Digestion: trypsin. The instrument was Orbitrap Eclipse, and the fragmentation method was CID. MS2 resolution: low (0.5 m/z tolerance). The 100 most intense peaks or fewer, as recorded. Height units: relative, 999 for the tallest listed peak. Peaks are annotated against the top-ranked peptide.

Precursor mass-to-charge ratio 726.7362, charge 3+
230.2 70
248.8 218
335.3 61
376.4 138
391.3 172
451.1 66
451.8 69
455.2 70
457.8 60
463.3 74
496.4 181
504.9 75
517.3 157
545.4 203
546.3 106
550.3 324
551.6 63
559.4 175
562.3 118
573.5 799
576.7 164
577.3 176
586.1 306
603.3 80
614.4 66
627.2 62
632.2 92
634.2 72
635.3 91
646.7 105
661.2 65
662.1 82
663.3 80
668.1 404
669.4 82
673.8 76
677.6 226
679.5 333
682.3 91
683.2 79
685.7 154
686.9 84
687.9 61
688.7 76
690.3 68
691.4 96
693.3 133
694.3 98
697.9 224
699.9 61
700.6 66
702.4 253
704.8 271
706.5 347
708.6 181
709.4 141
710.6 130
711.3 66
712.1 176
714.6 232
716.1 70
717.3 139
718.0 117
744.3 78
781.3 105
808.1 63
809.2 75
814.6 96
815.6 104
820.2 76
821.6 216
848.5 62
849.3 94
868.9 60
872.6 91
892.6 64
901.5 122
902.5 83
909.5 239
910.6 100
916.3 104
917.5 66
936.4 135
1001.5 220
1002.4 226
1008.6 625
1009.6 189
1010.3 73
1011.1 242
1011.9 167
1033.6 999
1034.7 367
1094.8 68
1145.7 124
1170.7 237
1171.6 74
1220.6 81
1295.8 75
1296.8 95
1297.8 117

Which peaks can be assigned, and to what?
y1 (376.4), y2 (463.3), y6 (909.5), y7 (1008.6), y7^2+ (504.9), y8^2+ (562.3), b4 (814.6), b7 (1170.7), b7^2+ (586.1), b8^2+ (635.3), y3-17 (559.4), y7 13C (1009.6), b7 13C (1171.6)

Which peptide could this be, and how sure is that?
[TMT6plex]-ELWRIQDVM[Oxidation]EGLSK[TMT6plex]
ID confidence: firm

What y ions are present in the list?
y1, y2, y6, y7 and y8.

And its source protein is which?
Pleckstrin homology domain containing, family A member 5 (Plekha5, E9Q6H8), residues 864 to 877.

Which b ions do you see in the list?
b4, b7 and b8.

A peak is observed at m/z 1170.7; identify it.
Identity of m/z 1170.7: b7 - the first 7 residues (ELWRIQD), charge 1+.